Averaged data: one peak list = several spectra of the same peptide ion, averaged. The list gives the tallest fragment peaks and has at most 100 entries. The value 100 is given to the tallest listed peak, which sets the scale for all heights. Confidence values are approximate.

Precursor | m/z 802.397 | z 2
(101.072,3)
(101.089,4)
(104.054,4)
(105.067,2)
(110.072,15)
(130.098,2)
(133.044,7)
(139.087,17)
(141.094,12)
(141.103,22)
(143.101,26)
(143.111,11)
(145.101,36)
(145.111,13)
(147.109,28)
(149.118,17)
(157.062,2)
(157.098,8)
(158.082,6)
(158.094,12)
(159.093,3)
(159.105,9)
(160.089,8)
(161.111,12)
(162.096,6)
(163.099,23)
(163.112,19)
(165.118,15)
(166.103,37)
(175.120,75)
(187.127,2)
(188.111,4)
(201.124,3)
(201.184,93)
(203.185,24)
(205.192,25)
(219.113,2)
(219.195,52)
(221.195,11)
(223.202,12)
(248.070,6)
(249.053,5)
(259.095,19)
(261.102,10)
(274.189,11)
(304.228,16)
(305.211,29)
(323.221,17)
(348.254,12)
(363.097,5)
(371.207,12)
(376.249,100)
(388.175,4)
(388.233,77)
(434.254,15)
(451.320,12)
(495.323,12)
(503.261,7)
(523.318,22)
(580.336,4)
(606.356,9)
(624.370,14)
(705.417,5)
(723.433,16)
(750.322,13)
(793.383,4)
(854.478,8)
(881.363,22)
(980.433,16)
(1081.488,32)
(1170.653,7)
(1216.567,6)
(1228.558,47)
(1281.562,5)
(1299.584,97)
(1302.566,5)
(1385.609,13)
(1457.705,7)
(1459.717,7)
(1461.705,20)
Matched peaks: 175.120 y1; 274.189 y2; 388.233 y3; 503.261 y4; 750.322 y6; 881.363 y7; 980.433 y8; 1081.488 y9; 1228.558 y10; 376.249 b1; 523.318 b2; 624.370 b3; 723.433 b4; 854.478 b5; 1216.567 b8; 158.094 y1-NH3; 371.207 y3-NH3; 606.356 b3-H2O; 705.417 b4-H2O; 348.254 a1; 495.323 a2; 793.383 precursor-H2O++; 363.097 internal SC[Carbamidomethyl]D; 104.054 immonium M; 133.044 immonium C(cam); 305.211 cleaved tag
Best candidate: [iTRAQ8plex]-AFTVMSC[Carbamidomethyl]DNVR, 99%
Mods: an iTRAQ 8-plex tag on the N-terminus and carbamidomethylation on C7
Explained intensity: 40%
Source protein: D-mannonate oxidoreductase (uxuB, P39160)
Residues: 179-189
Order not fixed by the main ion series: S6-C7

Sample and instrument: Organism of origin: Escherichia coli. The fragmentation method was HCD.